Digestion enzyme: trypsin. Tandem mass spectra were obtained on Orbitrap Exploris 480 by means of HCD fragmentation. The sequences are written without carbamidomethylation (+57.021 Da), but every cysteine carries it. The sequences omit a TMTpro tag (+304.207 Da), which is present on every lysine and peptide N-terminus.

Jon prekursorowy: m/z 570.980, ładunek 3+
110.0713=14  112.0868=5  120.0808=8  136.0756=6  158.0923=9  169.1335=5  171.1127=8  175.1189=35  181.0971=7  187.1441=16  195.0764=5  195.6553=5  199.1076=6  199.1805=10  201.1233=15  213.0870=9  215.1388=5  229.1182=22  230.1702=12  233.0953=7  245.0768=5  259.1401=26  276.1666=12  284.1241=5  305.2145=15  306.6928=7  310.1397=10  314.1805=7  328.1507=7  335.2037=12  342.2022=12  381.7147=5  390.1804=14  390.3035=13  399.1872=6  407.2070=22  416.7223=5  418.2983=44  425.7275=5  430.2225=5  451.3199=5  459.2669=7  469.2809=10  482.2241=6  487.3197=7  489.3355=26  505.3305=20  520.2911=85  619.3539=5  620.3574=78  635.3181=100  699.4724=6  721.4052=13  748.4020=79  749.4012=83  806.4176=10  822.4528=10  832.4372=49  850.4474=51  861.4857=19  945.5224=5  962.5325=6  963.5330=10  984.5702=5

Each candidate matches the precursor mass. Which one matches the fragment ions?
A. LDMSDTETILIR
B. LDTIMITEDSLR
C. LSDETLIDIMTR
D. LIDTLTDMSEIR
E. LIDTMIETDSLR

Answer: C
Tally of matched b and y ions: 2 for A, 2 for B, 14 for C, 3 for D and 2 for E.

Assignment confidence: 99%
Explained peaks: y1 175.1189; y2 276.1666; y3 407.2070; y4 520.2911; y5 635.3181; y6 748.4020; y7 861.4857; y8 962.5325; b1 418.2983; b2 505.3305; b3 620.3574; b4 749.4012; b5 850.4474; b6 963.5330; y1-17 158.0923; y2-17 259.1401; y3-17 390.1804; b2-18 487.3197; b5-18 832.4372; b6-18 945.5224; a1 390.3035; a4 721.4052; a5 822.4528; TL-28 internal 187.1441; ID-28 internal 201.1233; TL internal 215.1388; ID internal 229.1182; MT internal 233.0953; DE internal 245.0768; LID internal 342.2022; imm R-17 112.0868; tag ion 305.2145